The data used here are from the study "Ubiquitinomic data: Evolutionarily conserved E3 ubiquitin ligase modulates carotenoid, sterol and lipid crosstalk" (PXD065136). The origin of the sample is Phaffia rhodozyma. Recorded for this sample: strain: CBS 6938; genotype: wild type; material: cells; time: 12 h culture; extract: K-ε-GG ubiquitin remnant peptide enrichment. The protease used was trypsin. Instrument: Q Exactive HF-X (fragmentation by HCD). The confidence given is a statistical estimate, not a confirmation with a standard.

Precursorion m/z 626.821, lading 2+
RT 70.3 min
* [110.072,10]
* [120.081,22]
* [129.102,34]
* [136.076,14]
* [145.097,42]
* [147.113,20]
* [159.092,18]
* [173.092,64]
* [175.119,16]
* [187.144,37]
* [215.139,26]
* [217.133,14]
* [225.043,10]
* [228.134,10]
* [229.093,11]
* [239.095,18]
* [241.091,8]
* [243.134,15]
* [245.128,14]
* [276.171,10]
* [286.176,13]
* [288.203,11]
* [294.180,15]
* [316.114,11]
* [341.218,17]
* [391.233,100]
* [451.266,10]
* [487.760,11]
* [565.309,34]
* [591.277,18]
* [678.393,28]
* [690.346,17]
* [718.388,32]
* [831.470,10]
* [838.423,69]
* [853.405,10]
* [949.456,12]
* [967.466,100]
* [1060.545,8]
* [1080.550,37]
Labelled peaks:
136.08  immonium Y
145.10  a2
173.09  b2
175.12  y1
215.14  int(IE-CO)
228.13  int(IN)
243.13  int(IE)
286.18  b3
288.20  y2
451.27  y3
565.31  y4
678.39  y5
838.42  y6
949.46  y7-H2O
967.47  y7
1080.55  y8
Sequence: TAIEC[Carbamidomethyl]INYLR - 99%
Chemical formula: C54H89N15O17S; Bonds covered: 8 of 9; Species: Phaffia rhodozyma; Observed mass: 1251.627 Da
Probable co-eluting peptide: FKDAEVQNDINNVPFK, 3+, precursor 626.65. Ions: y1 147.11, b2 276.17, y2 294.18, y3 391.23, b5 591.28, b6 690.35, y6 718.39, y7 831.47, y9 1060.55